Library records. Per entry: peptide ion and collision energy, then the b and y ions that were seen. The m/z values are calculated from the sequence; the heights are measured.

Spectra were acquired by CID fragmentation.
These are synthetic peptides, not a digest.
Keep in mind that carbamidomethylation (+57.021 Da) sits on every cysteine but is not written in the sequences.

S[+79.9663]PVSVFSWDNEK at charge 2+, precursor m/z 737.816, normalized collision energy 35
m/z 265.0584 intensiteit 4 b2
m/z 276.1554 intensiteit 11 y2
m/z 364.1268 intensiteit 50 b3
m/z 389.6719 intensiteit 2 y6++
m/z 390.1983 intensiteit 13 y3
m/z 451.1588 intensiteit 13 b4
m/z 463.2061 intensiteit 2 y7++
m/z 505.2253 intensiteit 19 y4
m/z 550.2272 intensiteit 8 b5
m/z 556.2563 intensiteit 5 y9++
m/z 605.7906 intensiteit 13 y10++
m/z 654.3170 intensiteit 11 y11++
m/z 691.3046 intensiteit 31 y5
m/z 697.2957 intensiteit 13 b6
m/z 778.3366 intensiteit 59 y6
m/z 925.4050 intensiteit 100 y7
m/z 970.4070 intensiteit 6 b8
m/z 1024.4734 intensiteit 34 y8
m/z 1085.4340 intensiteit 6 b9
m/z 1111.5055 intensiteit 97 y9
m/z 1210.5739 intensiteit 3 y10
m/z 1328.5195 intensiteit 4 b11

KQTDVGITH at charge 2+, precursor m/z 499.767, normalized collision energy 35
m/z 156.0768 intensiteit 33 y1
m/z 257.1608 intensiteit 48 b2
m/z 263.6528 intensiteit 1 y5++
m/z 358.2085 intensiteit 2 b3
m/z 370.2085 intensiteit 4 y3
m/z 422.2322 intensiteit 13 b8++
m/z 427.2299 intensiteit 75 y4
m/z 435.7194 intensiteit 38 y8++
m/z 473.2354 intensiteit 47 b4
m/z 526.2984 intensiteit 57 y5
m/z 572.3038 intensiteit 11 b5
m/z 629.3253 intensiteit 3 b6
m/z 641.3253 intensiteit 11 y6
m/z 742.3730 intensiteit 100 y7
m/z 843.4570 intensiteit 53 b8
m/z 870.4316 intensiteit 60 y8

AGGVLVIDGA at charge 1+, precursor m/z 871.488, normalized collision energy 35
m/z 285.1557 intensiteit 3 b4
m/z 375.1874 intensiteit 2 y4
m/z 398.2398 intensiteit 22 b5
m/z 474.2558 intensiteit 11 y5
m/z 497.3082 intensiteit 100 b6
m/z 587.3399 intensiteit 12 y6
m/z 610.3923 intensiteit 99 b7
m/z 686.4083 intensiteit 2 y7
m/z 725.4192 intensiteit 99 b8
m/z 743.4298 intensiteit 7 y8
m/z 782.4407 intensiteit 39 b9
m/z 800.4512 intensiteit 3 y9

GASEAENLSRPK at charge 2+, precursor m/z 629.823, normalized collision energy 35
m/z 216.0979 intensiteit 4 b3
m/z 244.1656 intensiteit 37 y2
m/z 345.1405 intensiteit 6 b4
m/z 357.7165 intensiteit 5 y6++
m/z 400.2667 intensiteit 26 y3
m/z 416.1776 intensiteit 5 b5
m/z 422.2378 intensiteit 4 y7++
m/z 457.7563 intensiteit 34 y8++
m/z 487.2987 intensiteit 91 y4
m/z 508.2438 intensiteit 5 b10++
m/z 522.2776 intensiteit 22 y9++
m/z 545.2202 intensiteit 9 b6
m/z 556.7702 intensiteit 17 b11++
m/z 565.7936 intensiteit 100 y10++
m/z 600.3828 intensiteit 51 y5
m/z 601.3122 intensiteit 26 y11++
m/z 659.2631 intensiteit 4 b7
m/z 714.4257 intensiteit 99 y6
m/z 772.3472 intensiteit 14 b8
m/z 843.4683 intensiteit 72 y7
m/z 859.3792 intensiteit 6 b9
m/z 914.5054 intensiteit 92 y8
m/z 1015.4803 intensiteit 96 b10
m/z 1043.5480 intensiteit 9 y9
m/z 1112.5331 intensiteit 4 b11
m/z 1130.5801 intensiteit 17 y10

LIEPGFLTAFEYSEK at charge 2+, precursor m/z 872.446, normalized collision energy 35
m/z 356.2180 intensiteit 7 b3
m/z 363.1874 intensiteit 3 y3
m/z 526.2507 intensiteit 10 y4
m/z 655.2933 intensiteit 6 y5
m/z 657.3607 intensiteit 6 b6
m/z 694.8403 intensiteit 100 y12++
m/z 759.3616 intensiteit 29 y13++
m/z 770.4447 intensiteit 7 b7
m/z 802.3618 intensiteit 11 y6
m/z 942.5295 intensiteit 3 b9
m/z 974.4465 intensiteit 30 y8
m/z 1087.5306 intensiteit 22 y9
m/z 1089.5979 intensiteit 3 b10
m/z 1218.6405 intensiteit 3 b11
m/z 1234.5990 intensiteit 5 y10
m/z 1291.6205 intensiteit 4 y11
m/z 1381.7039 intensiteit 2 b12
m/z 1388.6732 intensiteit 85 y12
m/z 1517.7158 intensiteit 9 y13

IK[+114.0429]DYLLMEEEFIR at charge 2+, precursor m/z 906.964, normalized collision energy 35
m/z 288.2030 intensiteit 3 y2
m/z 356.2292 intensiteit 10 b2
m/z 435.2714 intensiteit 15 y3
m/z 471.2562 intensiteit 16 b3
m/z 564.3140 intensiteit 17 y4
m/z 634.3195 intensiteit 18 b4
m/z 689.8316 intensiteit 2 b10++
m/z 693.3566 intensiteit 32 y5
m/z 729.3527 intensiteit 7 y11++
m/z 747.4036 intensiteit 40 b5
m/z 822.3992 intensiteit 51 y6
m/z 850.4216 intensiteit 42 y12++
m/z 860.4876 intensiteit 50 b6
m/z 953.4397 intensiteit 100 y7
m/z 991.5281 intensiteit 26 b7
m/z 1066.5238 intensiteit 94 y8
m/z 1120.5707 intensiteit 14 b8
m/z 1179.6078 intensiteit 43 y9
m/z 1249.6133 intensiteit 8 b9
m/z 1342.6711 intensiteit 35 y10
m/z 1378.6559 intensiteit 8 b10
m/z 1457.6981 intensiteit 83 y11
m/z 1525.7244 intensiteit 5 b11
m/z 1638.8083 intensiteit 8 b12

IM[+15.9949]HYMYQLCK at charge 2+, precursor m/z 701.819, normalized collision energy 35
m/z 261.1267 intensiteit 16 b2
m/z 307.1435 intensiteit 14 y2
m/z 346.6484 intensiteit 3 b5++
m/z 398.1856 intensiteit 19 b3
m/z 420.2275 intensiteit 16 y3
m/z 421.6986 intensiteit 3 y6++
m/z 428.1800 intensiteit 3 b6++
m/z 492.2093 intensiteit 3 b7++
m/z 503.2303 intensiteit 10 y7++
m/z 548.2861 intensiteit 17 y4
m/z 548.7513 intensiteit 7 b8++
m/z 561.2490 intensiteit 24 b4
m/z 571.7597 intensiteit 100 y8++
m/z 628.7667 intensiteit 9 b9++
m/z 645.2774 intensiteit 47 y9++
m/z 692.2895 intensiteit 31 b5
m/z 711.3494 intensiteit 23 y5
m/z 842.3899 intensiteit 54 y6
m/z 855.3528 intensiteit 11 b6
m/z 983.4114 intensiteit 14 b7
m/z 1005.4532 intensiteit 57 y7
m/z 1096.4955 intensiteit 19 b8
m/z 1142.5122 intensiteit 89 y8
m/z 1256.5261 intensiteit 7 b9

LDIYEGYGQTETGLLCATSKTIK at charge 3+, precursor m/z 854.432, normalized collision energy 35
m/z 342.2024 intensiteit 5 b3
m/z 361.2445 intensiteit 1 y3
m/z 489.3395 intensiteit 1 y4
m/z 505.2657 intensiteit 3 b4
m/z 511.2892 intensiteit 2 y9++
m/z 567.8312 intensiteit 2 y10++
m/z 576.3715 intensiteit 1 y5
m/z 634.3083 intensiteit 7 b5
m/z 646.8658 intensiteit 2 y12++
m/z 677.4192 intensiteit 2 y6
m/z 691.3297 intensiteit 2 b6
m/z 711.3871 intensiteit 3 y13++
m/z 748.4564 intensiteit 5 y7
m/z 761.9109 intensiteit 12 y14++
m/z 825.9402 intensiteit 20 y15++
m/z 908.4870 intensiteit 2 y8
m/z 911.4146 intensiteit 2 b8
m/z 935.9826 intensiteit 15 y17++
m/z 964.4933 intensiteit 100 y18++
m/z 1021.5710 intensiteit 3 y9
m/z 1029.0146 intensiteit 57 y19++
m/z 1039.4731 intensiteit 1 b9
m/z 1110.5463 intensiteit 70 y20++
m/z 1134.6552 intensiteit 9 y10
m/z 1151.5491 intensiteit 5 b21++
m/z 1167.0883 intensiteit 17 y21++
m/z 1191.6765 intensiteit 3 y11
m/z 1208.0911 intensiteit 6 b22++
m/z 1224.6018 intensiteit 5 y22++
m/z 1292.7242 intensiteit 2 y12
m/z 1370.6111 intensiteit 1 b12

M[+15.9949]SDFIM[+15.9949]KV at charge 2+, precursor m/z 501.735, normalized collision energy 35
m/z 235.0747 intensiteit 22 b2
m/z 246.1812 intensiteit 37 y2
m/z 253.6540 intensiteit 5 y4++
m/z 350.1017 intensiteit 17 b3
m/z 384.7017 intensiteit 32 y6++
m/z 393.2166 intensiteit 49 y3
m/z 428.2177 intensiteit 5 y7++
m/z 443.1959 intensiteit 100 b7++
m/z 497.1701 intensiteit 2 b4
m/z 506.3007 intensiteit 5 y4
m/z 610.2542 intensiteit 27 b5
m/z 653.3691 intensiteit 24 y5
m/z 757.2896 intensiteit 61 b6
m/z 768.3961 intensiteit 39 y6
m/z 855.4280 intensiteit 12 y7
m/z 885.3845 intensiteit 22 b7